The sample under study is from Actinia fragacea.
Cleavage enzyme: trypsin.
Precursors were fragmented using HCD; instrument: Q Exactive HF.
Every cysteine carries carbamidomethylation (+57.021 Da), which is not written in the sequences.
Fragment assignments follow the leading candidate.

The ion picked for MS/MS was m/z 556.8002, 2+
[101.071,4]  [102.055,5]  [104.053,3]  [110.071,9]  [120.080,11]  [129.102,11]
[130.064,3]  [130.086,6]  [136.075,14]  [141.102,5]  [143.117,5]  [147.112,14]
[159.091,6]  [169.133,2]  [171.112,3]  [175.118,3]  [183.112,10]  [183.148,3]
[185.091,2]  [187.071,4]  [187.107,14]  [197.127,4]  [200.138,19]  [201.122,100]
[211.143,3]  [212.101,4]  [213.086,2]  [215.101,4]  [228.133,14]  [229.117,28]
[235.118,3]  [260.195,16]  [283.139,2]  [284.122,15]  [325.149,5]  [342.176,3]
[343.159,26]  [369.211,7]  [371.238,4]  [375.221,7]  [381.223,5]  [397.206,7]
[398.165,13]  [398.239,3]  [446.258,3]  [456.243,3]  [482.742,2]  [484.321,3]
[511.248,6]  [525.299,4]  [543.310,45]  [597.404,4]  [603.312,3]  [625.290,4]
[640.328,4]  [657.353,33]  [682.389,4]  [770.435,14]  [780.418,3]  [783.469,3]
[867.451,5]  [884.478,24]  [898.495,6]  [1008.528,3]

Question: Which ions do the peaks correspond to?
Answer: [(201.122, "a2"), (543.310, "y5"), (657.353, "y6"), (229.117, "b2"), (343.159, "b3"), (884.478, "y8"), (200.138, "int. LN-CO"), (260.195, "y2"), (284.122, "int. PAD"), (228.133, "int. LN"), (147.112, "y1"), (770.435, "y7"), (398.165, "int. NPAD"), (129.102, "y1-H2O"), (375.221, "y3"), (397.206, "int. PADI"), (130.086, "y1-NH3"), (867.451, "y8-NH3"), (325.149, "b3-H2O"), (640.328, "y6-NH3"), (187.071, "int. AD"), (212.101, "int. NP"), (525.299, "y5-H2O"), (342.176, "int. NIN"), (456.243, "b4"), (446.258, "y4"), (283.139, "int. NPA")]

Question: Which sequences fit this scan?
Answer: DLNINPADIK (confidence 0.99)

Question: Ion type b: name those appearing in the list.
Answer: b2, b3 and b4.

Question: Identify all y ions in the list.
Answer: y1, y2, y3, y4, y5, y6, y7 and y8.

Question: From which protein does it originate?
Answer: Probable glycerol kinase (LOC116303129, A0A6P8INL1, Actinia tenebrosa), residues 120 to 129.

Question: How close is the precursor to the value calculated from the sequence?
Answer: Taking 556.8009 as the calculated m/z, the error equals -1.3 ppm.